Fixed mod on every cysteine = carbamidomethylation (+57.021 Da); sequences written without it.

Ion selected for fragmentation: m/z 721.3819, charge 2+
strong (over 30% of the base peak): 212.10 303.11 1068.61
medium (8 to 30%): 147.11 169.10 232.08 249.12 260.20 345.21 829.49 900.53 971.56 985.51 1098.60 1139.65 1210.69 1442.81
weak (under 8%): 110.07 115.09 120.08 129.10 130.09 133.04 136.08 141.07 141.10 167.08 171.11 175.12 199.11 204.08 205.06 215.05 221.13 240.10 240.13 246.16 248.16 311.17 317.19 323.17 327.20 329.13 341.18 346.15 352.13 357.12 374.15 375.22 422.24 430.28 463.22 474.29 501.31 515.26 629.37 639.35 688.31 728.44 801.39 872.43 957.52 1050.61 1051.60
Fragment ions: y1 +R = 175.12, y2 +A = 246.16, y3 +A = 317.19, y4 +L = 430.28, y5 +A = 501.31, y6 +Q = 629.37, y7 +V = 728.44, y8 +T = 829.49, y9 +A = 900.53, y10 +A = 971.56, y11 +P = 1068.61, y12 +A = 1139.65, y13 +A = 1210.69, b2 +AC = 232.08, b3 +A = 303.11, b4 +A = 374.15, y11-H2O = 1050.61, y11-NH3 = 1051.60, a2 = 204.08, a4 = 346.15, int AP-CO = 141.10, int AP = 169.10, int AAP = 240.13, int AAPA = 311.17, int ALAA = 327.20, int PAAT = 341.18, imm. C(cam) = 133.04
Candidate: ACAAPAATVQALAAR
Estimated confidence: near certain, 99%
Chemical formula: C60H104N20O19S
Explained intensity: 59%
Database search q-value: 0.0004

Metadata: Species listed for the study: Spodoptera frugiperda and Trichoplusia ni. The digestion used trypsin. Fragment peaks have been charge-reduced to 1+ wherever their charge could be determined.